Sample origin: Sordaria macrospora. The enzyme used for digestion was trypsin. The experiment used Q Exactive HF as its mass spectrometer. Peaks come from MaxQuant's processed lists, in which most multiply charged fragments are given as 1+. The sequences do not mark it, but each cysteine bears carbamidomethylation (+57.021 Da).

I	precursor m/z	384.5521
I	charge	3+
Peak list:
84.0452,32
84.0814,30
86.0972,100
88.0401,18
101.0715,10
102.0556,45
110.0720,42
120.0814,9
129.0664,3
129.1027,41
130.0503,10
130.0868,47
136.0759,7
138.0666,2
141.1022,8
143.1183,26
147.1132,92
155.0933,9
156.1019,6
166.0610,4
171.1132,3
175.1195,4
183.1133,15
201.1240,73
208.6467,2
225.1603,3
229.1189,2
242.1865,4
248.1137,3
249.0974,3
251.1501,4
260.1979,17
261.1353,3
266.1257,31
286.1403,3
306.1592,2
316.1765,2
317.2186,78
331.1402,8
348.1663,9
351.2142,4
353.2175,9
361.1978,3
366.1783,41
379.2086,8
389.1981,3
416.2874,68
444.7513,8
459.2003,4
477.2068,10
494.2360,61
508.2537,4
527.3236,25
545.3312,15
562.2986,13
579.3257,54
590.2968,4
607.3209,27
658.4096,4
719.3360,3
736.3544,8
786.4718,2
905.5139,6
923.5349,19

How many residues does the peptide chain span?
10 residues long.

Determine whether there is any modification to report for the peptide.
No, there is none to report.

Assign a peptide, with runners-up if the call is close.
* DIHQLEVGIK (very high)

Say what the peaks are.
84.0452: imm(E-18), 84.0814: imm(K-17), 86.0972: imm(L/I), 88.0401: a1, 101.0715: imm(Q), 102.0556: imm(E), 110.0720: imm(H), 129.1027: y1-18, 130.0868: y1-17, 143.1183: internal GI-28, 147.1132: y1, 171.1132: internal GI, 201.1240: a2, 208.6467: y4^2, 229.1189: b2, 242.1865: y2-18, 251.1501: internal IH, 260.1979: y2, 266.1257: internal HQ, 286.1403: internal EVG, 317.2186: y3, 348.1663: b3-18, 366.1783: b3, 379.2086: internal IHQ, 416.2874: y4, 477.2068: b4-17, 494.2360: b4, 508.2537: internal HQLE, 527.3236: y5-18, 545.3312: y5, 579.3257: a5, 590.2968: b5-17, 607.3209: b5, 658.4096: y6, 719.3360: b6-17, 786.4718: y7, 905.5139: y8-18, 923.5349: y8

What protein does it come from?
Pyruvate carboxylase (SMACR_05967, A0A8S8ZUM7), residues 655 to 664.

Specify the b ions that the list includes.
b2, b3, b4 and b5.

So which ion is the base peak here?
m/z 86.0972, ion imm(L/I), the immonium ion of leucine or isoleucine.

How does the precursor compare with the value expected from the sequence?
Error -0.1 ppm vs. calculated m/z 384.5522.